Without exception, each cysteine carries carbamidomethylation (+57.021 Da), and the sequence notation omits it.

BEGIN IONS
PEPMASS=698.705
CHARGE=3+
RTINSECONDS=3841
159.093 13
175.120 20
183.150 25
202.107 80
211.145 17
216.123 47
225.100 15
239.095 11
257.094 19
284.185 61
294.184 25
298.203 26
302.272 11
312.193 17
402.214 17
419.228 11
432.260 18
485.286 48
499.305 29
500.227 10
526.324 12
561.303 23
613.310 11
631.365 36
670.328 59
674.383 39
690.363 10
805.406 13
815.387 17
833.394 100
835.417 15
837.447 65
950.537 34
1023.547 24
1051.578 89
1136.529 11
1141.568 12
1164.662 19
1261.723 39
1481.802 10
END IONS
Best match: HSQFIGYPITLYLEKER
Certainty: high, 99%
Calculated mass: 2093.0946 Da
Matched intensity: 61%
Cleavages seen: 13 of 16
Protein match: Heat shock protein HSP 90-beta (Hsp90ab1, P11499)
Organism: Mus musculus
Neutral mass: 2093.093 Da
Residues the ladder does not order: H1-S2, Q3-F4, K15-E16
Fragment ions:
ion	m/z
b7	833.394
y8	1051.578
y6	837.447
b6	670.328
y10	1261.723
y5	674.383
y10++	631.365
y7	950.537
int. PIT-H2O	294.184
int. PI-CO	183.150
y4	561.303
y1	175.120
y9	1164.662
y3	432.260
b7-H2O	815.387
int. PIT	312.193
int. PI	211.145
b2	225.100
a7	805.406
b5	613.310
y6++	419.228
b4	500.227
y12	1481.802

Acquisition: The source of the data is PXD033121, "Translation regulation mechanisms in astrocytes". This one is from Mus musculus. Astrocyte polyribosome-associated proteins were identified by translating ribosome affinity purification (anti-GFP pull-down) from brains of BacTRAP mice expressing eGFP-tagged ribosomal protein L10a in astrocytes (Aldh1l1 promoter). Wild-type mouse brains processed the same way serve as negative controls; five biological replicates per genotype. The protease here was trypsin. Mass spectrometer Q Exactive HF, fragmentation HCD.